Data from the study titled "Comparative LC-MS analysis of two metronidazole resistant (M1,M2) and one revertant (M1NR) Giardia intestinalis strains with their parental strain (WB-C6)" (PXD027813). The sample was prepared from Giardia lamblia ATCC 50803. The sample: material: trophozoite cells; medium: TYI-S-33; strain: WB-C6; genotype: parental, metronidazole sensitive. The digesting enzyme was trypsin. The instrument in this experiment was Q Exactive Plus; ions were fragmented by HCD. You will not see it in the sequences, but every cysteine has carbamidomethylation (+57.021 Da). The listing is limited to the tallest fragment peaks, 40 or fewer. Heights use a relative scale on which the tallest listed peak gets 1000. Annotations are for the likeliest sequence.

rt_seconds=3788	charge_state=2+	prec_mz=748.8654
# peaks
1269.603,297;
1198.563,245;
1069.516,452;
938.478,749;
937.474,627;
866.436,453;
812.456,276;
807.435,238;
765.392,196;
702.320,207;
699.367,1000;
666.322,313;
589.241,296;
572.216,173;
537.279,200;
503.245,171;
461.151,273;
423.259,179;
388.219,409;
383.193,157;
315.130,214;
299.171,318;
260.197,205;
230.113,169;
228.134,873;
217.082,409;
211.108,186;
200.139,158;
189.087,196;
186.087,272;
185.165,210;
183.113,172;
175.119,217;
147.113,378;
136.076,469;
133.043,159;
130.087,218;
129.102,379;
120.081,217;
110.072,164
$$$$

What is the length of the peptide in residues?
Its length is 13 residues.

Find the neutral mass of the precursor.
Applying (m/z − 1.00728) × 2 yields 1495.716 Da.

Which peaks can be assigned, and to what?
147.113 y1 +K; 260.197 y2 +I; 423.259 y3 +Y; 807.435 y7; 938.478 y8 +M; 1069.516 y9 +M; 1198.563 y10 +E; 1269.603 y11 +A; 228.134 b2 +IN; 299.171 b3 +A; 129.102 y1-H2O; 130.087 y1-NH3; 211.108 b2-NH3; 200.139 a2; 315.130 internal NAE; 136.076 Imm-Y

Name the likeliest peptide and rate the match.
INAEMMQNAAYIK (confident, 99%)

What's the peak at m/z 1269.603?
The signal at m/z 1269.603 corresponds to y11, namely the last 11 residues (AEMMQNAAYIK), charge 1+.

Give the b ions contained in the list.
b2 and b3.

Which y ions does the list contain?
y1, y2, y3, y7, y8, y9, y10 and y11.

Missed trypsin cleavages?
None.